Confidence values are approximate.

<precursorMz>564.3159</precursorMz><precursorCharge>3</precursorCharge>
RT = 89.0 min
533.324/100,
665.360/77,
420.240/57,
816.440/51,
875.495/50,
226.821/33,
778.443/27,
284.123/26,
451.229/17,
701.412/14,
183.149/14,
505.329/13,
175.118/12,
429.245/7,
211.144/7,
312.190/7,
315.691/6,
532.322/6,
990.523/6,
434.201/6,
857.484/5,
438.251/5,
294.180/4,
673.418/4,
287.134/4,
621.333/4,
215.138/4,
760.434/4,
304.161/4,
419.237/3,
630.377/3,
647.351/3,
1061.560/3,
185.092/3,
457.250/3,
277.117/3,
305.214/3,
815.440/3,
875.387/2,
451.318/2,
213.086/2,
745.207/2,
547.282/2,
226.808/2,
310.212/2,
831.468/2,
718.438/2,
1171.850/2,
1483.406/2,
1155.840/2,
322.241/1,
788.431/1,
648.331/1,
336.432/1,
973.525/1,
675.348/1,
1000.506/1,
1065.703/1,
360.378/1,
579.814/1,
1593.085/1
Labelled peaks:
175.118: y_1
304.161: y_2
451.229: y_3
665.360: y_5
778.443: y_6
875.495: y_7
438.251: y_7(2+)
990.523: y_8
1061.560: y_9
579.814: y_10(2+)
420.240: b_1
533.324: b_2
630.377: b_3
701.412: b_4
816.440: b_5
287.134: y_2-17
434.201: y_3-17
547.282: y_4-17
647.351: y_5-18
648.331: y_5-17
760.434: y_6-18
857.484: y_7-18
429.245: y_7-18(2+)
505.329: a_2
673.418: a_4
183.149: int LP-28
185.092: int DP-28
211.144: int LP
213.086: int DP
215.138: int LT
277.117: int FE
284.123: int PAD
294.180: int PLT-18
312.190: int PLT
305.214: intact tag
Putative IDs:
1. (tmtpro)-DLPADPLTLFER	99%
Modified residues: a TMTpro tag on the N-terminus | Molecular formula: C71[13C]7H124N16[15N]2O23 | Monoisotopic mass: 1689.9262 Da | Matched intensity: 86% | Bonds covered: 10 of 11 | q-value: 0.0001

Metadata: Enzyme: trypsin. These spectra were measured on Orbitrap Fusion Lumos.